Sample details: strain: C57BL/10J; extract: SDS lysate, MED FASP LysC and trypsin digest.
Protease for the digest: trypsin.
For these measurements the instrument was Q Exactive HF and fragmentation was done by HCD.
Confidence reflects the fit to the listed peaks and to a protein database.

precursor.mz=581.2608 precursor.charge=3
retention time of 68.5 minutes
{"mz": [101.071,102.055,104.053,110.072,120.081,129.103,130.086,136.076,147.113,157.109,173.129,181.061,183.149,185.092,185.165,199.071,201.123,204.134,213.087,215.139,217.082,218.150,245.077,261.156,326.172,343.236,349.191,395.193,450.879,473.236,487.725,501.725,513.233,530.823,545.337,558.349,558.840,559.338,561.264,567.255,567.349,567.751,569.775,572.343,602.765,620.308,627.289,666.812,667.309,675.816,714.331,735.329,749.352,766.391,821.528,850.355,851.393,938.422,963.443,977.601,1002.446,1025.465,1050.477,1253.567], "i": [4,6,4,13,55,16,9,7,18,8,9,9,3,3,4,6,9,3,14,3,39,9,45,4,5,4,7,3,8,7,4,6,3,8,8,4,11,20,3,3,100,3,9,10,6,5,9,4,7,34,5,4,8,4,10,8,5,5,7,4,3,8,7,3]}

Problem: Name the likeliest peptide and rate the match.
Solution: {"DEFPDLSSHNNHMAK": "99%"}

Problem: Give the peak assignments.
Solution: 147.113 (y1); 218.150 (y2); 349.191 (y3); 714.331 (y6); 851.393 (y7); 938.422 (y8); 1025.465 (y9); 513.233 (y9++); 569.775 (y10++); 1253.567 (y11); 627.289 (y11++); 675.816 (y12++); 450.879 (y12+++); 749.352 (y13++); 245.077 (b2); 129.103 (y1-H2O); 130.086 (y1-NH3); 201.123 (y2-NH3); 561.264 (y10-NH3++); 666.812 (y12-H2O++); 667.309 (y12-NH3++); 217.082 (a2); 185.092 (internal-PD-CO); 213.087 (internal-PD); 326.172 (internal-PDL); 473.236 (internal-FPDL); 102.055 (imm. E); 104.053 (imm. M); 110.072 (imm. H); 120.081 (imm. F)